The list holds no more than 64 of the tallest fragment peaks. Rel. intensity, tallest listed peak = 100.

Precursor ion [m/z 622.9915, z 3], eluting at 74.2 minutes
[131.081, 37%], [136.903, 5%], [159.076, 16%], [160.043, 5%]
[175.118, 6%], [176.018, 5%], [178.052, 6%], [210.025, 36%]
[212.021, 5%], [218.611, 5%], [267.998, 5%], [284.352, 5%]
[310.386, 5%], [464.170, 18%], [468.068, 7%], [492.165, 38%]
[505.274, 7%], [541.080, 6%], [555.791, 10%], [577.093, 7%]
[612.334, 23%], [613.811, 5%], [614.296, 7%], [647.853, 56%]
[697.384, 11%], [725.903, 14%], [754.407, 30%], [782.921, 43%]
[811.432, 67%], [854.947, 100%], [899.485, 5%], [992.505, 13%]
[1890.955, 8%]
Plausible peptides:
* SASGGGGVALTPLRC(+57.02)PGGPR (prob. 0.99)
Mods: carbamidomethylation on C15
Monoisotopic mass: 1865.9530 Da
Error: -0.2 ppm
Neutral mass: 1865.953 Da
Peak identities: 131.081 (a2), 159.076 (b2), 175.118 (y1), 505.274 (y9 2+), 555.791 (y10 2+), 612.334 (y11 2+), 647.853 (y12 2+), 697.384 (y13 2+), 725.903 (y14 2+), 754.407 (y15 2+), 782.921 (y16 2+), 811.432 (y17 2+), 854.947 (y18 2+), 992.505 (y9-NH3)

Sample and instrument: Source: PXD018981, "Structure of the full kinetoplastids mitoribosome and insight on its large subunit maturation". The study covers Leishmania tarentolae and Trypanosoma cruzi cruzi. Protease used: trypsin. Instrument = Q Exactive.